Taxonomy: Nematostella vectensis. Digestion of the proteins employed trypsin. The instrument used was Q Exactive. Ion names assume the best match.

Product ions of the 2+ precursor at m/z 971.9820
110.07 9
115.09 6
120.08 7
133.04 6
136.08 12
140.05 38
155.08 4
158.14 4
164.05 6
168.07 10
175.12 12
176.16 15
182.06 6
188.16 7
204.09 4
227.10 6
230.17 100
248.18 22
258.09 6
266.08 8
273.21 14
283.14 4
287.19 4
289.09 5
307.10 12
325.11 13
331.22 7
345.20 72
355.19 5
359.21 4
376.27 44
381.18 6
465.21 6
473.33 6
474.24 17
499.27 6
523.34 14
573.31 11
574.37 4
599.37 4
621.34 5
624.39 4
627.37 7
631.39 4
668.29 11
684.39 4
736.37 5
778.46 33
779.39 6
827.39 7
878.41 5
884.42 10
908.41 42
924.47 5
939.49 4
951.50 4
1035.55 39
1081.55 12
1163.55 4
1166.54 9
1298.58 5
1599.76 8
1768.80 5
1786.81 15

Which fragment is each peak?
376.27: y1+
523.34: y2+
624.39: y3+
778.46: y5+
1035.55: y7+
345.20: b1+
474.24: b2+
573.31: b3+
736.37: b4+
908.41: b6+
120.08: F immonium
133.04: C(cam) immonium
136.08: Y immonium
230.17: whole tag

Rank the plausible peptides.
(+229.16)-N(+0.98)EVYGDPC(+57.02)PGTFK(+229.16)
Chance of being right: 99%

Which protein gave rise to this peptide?
SUEL-type lectin domain-containing protein (NEMVEDRAFT_v1g124735, A7SND7), residues 69 to 81 (not unique: other genes encoding it, 1).

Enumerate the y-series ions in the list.
y1, y2, y3, y5 and y7.